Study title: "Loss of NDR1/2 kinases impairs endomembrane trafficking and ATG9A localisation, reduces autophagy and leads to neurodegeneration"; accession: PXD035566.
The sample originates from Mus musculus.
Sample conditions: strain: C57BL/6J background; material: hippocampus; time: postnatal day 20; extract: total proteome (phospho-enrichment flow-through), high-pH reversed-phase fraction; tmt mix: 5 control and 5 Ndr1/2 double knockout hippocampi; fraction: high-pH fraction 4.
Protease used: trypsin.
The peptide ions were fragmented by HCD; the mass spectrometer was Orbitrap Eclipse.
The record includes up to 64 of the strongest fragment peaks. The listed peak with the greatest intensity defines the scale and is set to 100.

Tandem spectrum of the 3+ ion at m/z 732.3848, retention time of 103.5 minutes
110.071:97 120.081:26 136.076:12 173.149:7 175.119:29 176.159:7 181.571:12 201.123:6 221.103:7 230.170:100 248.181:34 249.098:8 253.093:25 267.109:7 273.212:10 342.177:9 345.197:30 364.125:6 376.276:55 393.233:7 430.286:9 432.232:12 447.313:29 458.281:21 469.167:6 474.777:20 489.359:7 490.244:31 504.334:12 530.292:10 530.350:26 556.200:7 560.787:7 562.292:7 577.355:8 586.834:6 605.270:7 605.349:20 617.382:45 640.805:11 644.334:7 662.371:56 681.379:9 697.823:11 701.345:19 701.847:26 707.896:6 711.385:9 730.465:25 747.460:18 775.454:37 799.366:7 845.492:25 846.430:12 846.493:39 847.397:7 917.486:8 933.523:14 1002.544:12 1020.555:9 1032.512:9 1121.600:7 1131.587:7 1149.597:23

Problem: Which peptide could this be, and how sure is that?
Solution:
  (+229.16)-DLFGLASSEHDLSM(+15.99)AK(+229.16): 99%

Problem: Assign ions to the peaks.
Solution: immonium H at 110.071 | immonium F at 120.081 | int. LS at 201.123 | cleaved tag at 230.170 | int. EH-H2O at 249.098 | int. HD at 253.093 | int. EH at 267.109 | b1+ at 345.197 | y1+ at 376.276 | a2+ at 430.286 | y2+ at 447.313 | b2+ at 458.281 | int. SEHD at 469.167 | y3-CH4SO+ at 530.350 | a3+ at 577.355 | b3+ at 605.349 | y4-CH4SO+ at 617.382 | b4+ at 662.371 | y4+ at 681.379 | b11++ at 701.345 | y11-H2O++ at 701.847 | y5-CH4SO+ at 730.465 | a5+ at 747.460 | b5+ at 775.454 | y6-CH4SO+ at 845.492 | b6+ at 846.493 | b7+ at 933.523 | b8-H2O+ at 1002.544 | b8+ at 1020.555 | a9+ at 1121.600 | b9-H2O+ at 1131.587 | b9+ at 1149.597

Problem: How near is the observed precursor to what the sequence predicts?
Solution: Using the theoretical m/z of 732.3855, one obtains an error of -0.9 ppm.